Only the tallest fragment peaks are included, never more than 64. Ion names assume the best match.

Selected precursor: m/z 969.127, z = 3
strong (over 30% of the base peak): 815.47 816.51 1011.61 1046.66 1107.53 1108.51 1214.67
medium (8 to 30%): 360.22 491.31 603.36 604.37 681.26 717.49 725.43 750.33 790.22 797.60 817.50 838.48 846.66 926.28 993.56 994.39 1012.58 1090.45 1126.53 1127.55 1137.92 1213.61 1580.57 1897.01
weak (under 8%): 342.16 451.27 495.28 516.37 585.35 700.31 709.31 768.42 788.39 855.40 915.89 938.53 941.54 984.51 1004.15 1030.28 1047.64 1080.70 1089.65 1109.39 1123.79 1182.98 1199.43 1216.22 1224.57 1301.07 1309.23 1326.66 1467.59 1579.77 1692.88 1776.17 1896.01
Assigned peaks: y4 at 516.37; y5 +S at 603.36; y7 +PD at 815.47; y9 +PV at 1011.61; y10 +D at 1126.53; y11 +S at 1213.61; y12 +I at 1326.66; b3 +[iTRAQ8plex]-TC[Carbamidomethyl]D at 681.26; b4 +S at 768.42; b7 +PQN at 1107.53; b11 at 1579.77; b11++ at 790.22; b12 +I at 1692.88; y5-H2O at 585.35; y6-H2O at 700.31; y17-NH3 at 1896.01; b4-H2O at 750.33; b7-H2O at 1089.65; b7-NH3 at 1090.45; b6 or y9-H2O at 993.56; y7 isotope at 816.51; y9 isotope at 1012.58; b7 isotope at 1108.51; y10 isotope at 1127.55
Match: [iTRAQ8plex]-TC[Carbamidomethyl]DSPQNPM[Oxidation]DLISDPVPDSPFPR (confident)
Elemental formula: C117[13C]7H193N32[15N]O43S2
Theoretical neutral mass: 2904.3577 Da
Explained intensity: 58%
Bond coverage: 10 of 22
From protein: Ubiquitin carboxyl-terminal hydrolase 10 (Usp10, Q3KR59)
Observed mass: 2904.359 Da

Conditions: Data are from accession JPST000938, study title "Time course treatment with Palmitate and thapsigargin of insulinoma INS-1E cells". Derived from Rattus rattus. Conditions of this sample: material: INS-1E insulinoma cells; strain: INS-1E. The enzyme used for digestion was trypsin. MS2 spectra: CID, acquired on LTQ Orbitrap Velos. The fragment scans are low resolution (about ±0.5 m/z).